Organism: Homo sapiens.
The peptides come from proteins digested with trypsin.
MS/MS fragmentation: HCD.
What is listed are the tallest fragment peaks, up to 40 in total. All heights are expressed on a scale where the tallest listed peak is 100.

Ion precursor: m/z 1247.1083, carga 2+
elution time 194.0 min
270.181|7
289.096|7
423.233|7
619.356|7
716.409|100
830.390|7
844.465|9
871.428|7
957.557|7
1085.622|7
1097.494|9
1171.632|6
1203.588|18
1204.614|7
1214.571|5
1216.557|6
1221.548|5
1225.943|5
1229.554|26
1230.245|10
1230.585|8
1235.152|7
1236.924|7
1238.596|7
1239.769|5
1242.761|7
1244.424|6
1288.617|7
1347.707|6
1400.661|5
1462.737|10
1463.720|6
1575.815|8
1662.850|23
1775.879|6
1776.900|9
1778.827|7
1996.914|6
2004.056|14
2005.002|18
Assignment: LSC(cam)QPMLSLDDFQLQPPVTFR via the M+1 peak
Confidence: very likely, 85%
Could also be: LSC(cam)Q(deam)PMLSLDDFQLQPPVTFR [long shot, 5%]
Deamidation and a 13C precursor both add about 1 Da.
Molecular formula: C111H174N28O33S2
Theoretical neutral mass: 2491.2240 Da
Bond coverage: 10 of 20
Source protein: Nucleoplasmin-3 (NPM3, O75607)
Position in protein: 103-123
Measured neutral mass: 2492.202 Da (M+1 peak)
Assignments for the first candidate: y3 423.233 | y5 619.356 | y6 716.409 | y7 844.465 | y8 957.557 | y9 1085.622 | y11 1347.707 | y12 1462.737 | y13 1575.815 | y14 1662.850 | b7 830.390 | int(C(cam)Q) 289.096